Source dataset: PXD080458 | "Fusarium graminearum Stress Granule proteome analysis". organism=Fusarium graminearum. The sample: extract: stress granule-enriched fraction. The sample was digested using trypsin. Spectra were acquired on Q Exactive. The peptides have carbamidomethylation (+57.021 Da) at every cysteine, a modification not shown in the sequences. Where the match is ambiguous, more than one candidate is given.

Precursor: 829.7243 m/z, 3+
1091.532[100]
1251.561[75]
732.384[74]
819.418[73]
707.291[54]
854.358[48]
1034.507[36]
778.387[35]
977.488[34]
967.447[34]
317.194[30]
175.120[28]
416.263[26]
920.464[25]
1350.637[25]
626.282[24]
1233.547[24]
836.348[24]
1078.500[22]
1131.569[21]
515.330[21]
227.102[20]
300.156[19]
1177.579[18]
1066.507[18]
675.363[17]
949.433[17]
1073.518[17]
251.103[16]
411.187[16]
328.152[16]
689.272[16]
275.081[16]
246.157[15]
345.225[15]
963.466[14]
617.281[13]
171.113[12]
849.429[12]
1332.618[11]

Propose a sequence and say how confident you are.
{"AVPETTYDFIVCGGGTSGCVVAAR": "99%"}

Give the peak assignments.
1091.532 y12
1251.561 y13
732.384 y7
819.418 y8
707.291 int. PETTYD
1034.507 y11
977.488 y10
317.194 y3
175.120 y1
416.263 y4
920.464 y9
1350.637 y14
626.282 y13 2+
1233.547 y13-H2O
515.330 y5
227.102 int. PE
675.363 y6
1073.518 y12-H2O
328.152 int. PET
275.081 int. CGG
246.157 y2
617.281 y13-H2O 2+
171.113 b2
1332.618 y14-H2O